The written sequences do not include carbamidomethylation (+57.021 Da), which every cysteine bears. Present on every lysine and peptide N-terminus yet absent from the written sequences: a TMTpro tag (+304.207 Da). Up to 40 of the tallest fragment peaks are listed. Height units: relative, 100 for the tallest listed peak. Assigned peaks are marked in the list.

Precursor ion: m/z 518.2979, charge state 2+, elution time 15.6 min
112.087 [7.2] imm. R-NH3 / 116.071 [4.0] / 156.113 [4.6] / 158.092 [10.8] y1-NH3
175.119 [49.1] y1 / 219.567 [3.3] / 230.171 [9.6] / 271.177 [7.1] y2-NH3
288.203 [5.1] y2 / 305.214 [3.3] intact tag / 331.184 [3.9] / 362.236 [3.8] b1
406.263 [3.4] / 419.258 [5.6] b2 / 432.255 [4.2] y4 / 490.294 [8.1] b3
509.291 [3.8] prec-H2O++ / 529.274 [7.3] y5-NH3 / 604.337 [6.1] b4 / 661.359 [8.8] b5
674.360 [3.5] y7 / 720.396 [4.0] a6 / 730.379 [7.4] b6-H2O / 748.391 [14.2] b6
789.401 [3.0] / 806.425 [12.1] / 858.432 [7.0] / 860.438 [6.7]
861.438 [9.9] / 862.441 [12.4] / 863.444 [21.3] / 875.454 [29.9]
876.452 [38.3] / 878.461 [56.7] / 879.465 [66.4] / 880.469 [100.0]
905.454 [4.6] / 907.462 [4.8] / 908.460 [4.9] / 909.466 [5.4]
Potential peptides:
#1 GGANGSIR [weak]
#2 GGANGSLR [very weak]
I/L variants: identical fragment masses.
Neutral mass: 1034.581 Da

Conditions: Species: Arabidopsis thaliana. Sample conditions: material: seedlings; medium: MS solid medium. The sample was digested using trypsin. Instrument: Q Exactive HF; fragmentation: HCD.